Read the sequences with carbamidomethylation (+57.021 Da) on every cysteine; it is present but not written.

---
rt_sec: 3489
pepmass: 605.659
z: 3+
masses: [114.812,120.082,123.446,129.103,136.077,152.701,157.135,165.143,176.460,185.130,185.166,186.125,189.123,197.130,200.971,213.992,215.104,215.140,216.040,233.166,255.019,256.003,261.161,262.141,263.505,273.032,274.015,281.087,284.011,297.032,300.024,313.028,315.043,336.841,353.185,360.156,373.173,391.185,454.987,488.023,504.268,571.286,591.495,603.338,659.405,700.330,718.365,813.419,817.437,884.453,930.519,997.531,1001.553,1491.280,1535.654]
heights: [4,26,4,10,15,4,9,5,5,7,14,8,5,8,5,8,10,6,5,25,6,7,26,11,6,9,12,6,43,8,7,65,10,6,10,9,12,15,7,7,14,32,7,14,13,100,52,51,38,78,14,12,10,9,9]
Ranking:
#1 GKSLADELALVDVLEDK, highly likely, 90%
Mods: none
Molecular formula: C79H135N19O29
Theoretical neutral mass: 1813.9673 Da
Bond coverage: 9 of 16
From protein: L-lactate dehydrogenase B chain (LDHB, P07195)
Taxon: Homo sapiens
Observed mass: 1813.955 Da
Fragment ions:
- 129.103: y1-H2O
- 186.125: b2
- 262.141: y2
- 373.173: y3-H2O
- 391.185: y3
- 504.268: y4
- 603.338: y5
- 718.365: y6
- 817.437: y7
- 930.519: y8
- 1001.553: y9

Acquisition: This one is from Homo sapiens. The data were collected using HCD fragmentation.